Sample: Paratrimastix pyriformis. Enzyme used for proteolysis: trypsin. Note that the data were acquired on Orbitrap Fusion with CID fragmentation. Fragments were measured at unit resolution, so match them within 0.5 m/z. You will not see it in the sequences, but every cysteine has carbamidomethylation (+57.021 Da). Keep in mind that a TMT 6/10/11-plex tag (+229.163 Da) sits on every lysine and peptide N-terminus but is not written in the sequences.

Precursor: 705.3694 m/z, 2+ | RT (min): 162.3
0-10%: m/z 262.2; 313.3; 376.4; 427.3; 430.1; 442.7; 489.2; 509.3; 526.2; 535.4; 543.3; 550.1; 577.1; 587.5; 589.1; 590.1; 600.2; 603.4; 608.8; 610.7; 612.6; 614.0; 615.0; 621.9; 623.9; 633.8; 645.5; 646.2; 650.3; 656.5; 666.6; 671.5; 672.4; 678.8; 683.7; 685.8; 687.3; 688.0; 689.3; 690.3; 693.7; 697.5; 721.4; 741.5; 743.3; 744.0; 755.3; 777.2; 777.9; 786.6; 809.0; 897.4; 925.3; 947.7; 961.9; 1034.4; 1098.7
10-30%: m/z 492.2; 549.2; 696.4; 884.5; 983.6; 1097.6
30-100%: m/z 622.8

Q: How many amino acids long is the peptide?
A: It contains 10 residues.

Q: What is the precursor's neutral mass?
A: Neutral mass: 1408.724 Da; formula: (m/z − 1.00728) × 2.

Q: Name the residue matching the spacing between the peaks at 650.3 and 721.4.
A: The difference is 71.1, which corresponds to alanine (A), residue mass 71.0.

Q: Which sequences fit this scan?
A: SLGYAYVNFF
Assignment confidence: 99%
Not ruled out: n/a

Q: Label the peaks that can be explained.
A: y3 (427.3), y4-NH3 (509.3), y4 (526.2), b4 (650.3), y5 (689.3), y5 isotope (690.3), parent-H2O^2 (696.4), b5 (721.4), y6-NH3 (743.3), b6 (884.5), b7 (983.6), b8 (1097.6), b8 isotope (1098.7)

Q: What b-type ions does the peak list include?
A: b4, b5, b6, b7 and b8.

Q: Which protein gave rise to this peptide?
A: Polyadenylate-binding protein (PAPYR_3454, A0ABQ8UML7), residues 577 to 586.

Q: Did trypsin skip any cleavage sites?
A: No site was missed.